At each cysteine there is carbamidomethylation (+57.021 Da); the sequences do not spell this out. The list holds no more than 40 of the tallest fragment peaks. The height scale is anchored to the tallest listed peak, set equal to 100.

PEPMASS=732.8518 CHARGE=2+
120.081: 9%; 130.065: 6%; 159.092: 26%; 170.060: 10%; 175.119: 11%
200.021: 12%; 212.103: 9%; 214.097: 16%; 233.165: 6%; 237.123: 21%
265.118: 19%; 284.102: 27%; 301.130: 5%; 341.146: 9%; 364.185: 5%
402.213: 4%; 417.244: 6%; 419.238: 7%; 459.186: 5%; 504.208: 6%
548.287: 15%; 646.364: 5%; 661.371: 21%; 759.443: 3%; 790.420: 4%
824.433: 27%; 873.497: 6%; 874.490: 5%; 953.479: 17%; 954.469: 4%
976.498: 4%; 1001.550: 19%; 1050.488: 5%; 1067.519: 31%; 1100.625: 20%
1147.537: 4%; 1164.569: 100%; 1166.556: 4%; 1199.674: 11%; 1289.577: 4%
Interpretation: WNPNEYLMIER (prob. 99%)
Mods: none
Elemental formula: C66H97N17O19S
Explained intensity: 60%
Cleavages seen: 8 of 10
From protein: Multiple inositol polyphosphate phosphatase 1 (LOC100577002, A0A7M7GS32)
Neutral mass: 1463.689 Da
Stretches of unproven order: W1-N2, I9-E10
Fragment ions: {"immonium W": 159.092, "y1": 175.119, "internal NP": 212.103, "b2-NH3": 284.102, "b2": 301.130, "internal PNE": 341.146, "y3": 417.244, "internal PNEY": 504.208, "y4": 548.287, "y5": 661.371, "y6": 824.433, "y7": 953.479, "y8-NH3": 1050.488, "y8": 1067.519, "y9-NH3": 1147.537, "y9": 1164.569}
Likely co-fragmented peptide: TYVVQNINLPFR/2 at m/z 732.41, with b2 265.118, b3 364.185, y3 419.238, y5 646.364, y7 873.497, y8 1001.550, y9 1100.625

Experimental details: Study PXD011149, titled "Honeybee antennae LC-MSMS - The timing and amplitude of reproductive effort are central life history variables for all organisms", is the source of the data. Taxonomy: Apis mellifera. Proteolysis: trypsin. MS used: Q Exactive.